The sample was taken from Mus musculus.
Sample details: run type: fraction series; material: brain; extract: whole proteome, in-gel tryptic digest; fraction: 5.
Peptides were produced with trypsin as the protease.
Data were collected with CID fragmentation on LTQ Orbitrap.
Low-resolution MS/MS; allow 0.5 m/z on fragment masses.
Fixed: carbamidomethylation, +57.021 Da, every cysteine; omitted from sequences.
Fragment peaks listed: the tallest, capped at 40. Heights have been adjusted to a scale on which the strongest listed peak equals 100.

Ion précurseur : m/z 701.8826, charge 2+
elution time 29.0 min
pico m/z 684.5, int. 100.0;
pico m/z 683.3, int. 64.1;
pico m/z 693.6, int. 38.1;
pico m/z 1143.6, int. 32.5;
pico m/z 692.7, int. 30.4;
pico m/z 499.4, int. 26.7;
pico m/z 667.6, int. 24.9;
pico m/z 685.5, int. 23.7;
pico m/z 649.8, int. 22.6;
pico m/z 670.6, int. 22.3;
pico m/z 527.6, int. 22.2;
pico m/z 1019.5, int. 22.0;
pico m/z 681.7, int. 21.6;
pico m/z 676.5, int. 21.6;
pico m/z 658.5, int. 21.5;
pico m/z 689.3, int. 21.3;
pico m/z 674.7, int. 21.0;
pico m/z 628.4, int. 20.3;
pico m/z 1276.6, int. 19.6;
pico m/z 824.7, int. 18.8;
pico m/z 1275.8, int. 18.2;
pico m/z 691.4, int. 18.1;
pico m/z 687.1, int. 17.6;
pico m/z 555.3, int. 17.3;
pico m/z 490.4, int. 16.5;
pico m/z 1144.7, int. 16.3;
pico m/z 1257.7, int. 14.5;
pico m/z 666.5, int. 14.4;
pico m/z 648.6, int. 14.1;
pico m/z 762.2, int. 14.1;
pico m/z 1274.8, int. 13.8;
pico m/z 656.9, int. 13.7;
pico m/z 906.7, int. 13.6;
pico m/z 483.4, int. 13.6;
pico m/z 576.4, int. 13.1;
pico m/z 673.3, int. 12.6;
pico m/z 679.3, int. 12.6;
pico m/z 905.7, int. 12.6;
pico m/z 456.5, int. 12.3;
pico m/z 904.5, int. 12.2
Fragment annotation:
499.4 → b5
576.4 → y6
628.4 → b6
692.7 → prec-H2O 2+
904.5 → y9
1019.5 → y10
1143.6 → b12
1144.7 → b12 isotope
1257.7 → y13-NH3
1274.8 → y13
Likeliest peptide: KGVVDEQASSAALK (confidence 0.90)
Modifications: none | Calculated mass: 1401.7464 Da | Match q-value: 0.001